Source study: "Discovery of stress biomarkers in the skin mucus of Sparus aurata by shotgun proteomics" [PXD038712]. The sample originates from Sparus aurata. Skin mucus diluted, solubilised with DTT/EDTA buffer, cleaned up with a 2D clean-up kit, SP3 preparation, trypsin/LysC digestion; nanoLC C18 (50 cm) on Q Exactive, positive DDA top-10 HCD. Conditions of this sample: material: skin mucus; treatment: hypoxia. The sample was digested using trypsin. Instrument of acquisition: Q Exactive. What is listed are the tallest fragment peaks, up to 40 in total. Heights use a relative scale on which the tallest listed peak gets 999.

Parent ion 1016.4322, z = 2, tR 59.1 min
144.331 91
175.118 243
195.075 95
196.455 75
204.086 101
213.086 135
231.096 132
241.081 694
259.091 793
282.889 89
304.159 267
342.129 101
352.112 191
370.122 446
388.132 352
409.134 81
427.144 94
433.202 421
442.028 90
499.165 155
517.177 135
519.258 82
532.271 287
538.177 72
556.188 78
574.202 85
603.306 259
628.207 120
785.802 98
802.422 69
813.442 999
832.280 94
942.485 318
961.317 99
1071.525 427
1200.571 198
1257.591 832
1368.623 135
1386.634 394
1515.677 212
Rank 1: EEEEEEGEEEPLAVEER, confident
Mods: none; Elemental formula: C82H126N20O40; Mass error: +2.9 ppm; Bond coverage: 14 of 16; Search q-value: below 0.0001; Order taken from the database: P11-L12
Assignments:
175.118 y1+
231.096 a2+
241.081 b2-H2O+
259.091 b2+
304.159 y2+
370.122 b3-H2O+
388.132 b3+
433.202 y3+
499.165 b4-H2O+
517.177 b4+
532.271 y4+
603.306 y5+
628.207 b5-H2O+
813.442 y7+
832.280 b7+
942.485 y8+
961.317 b8+
1071.525 y9+
1200.571 y10+
1257.591 y11+
1368.623 y12-H2O+
1386.634 y12+
1515.677 y13+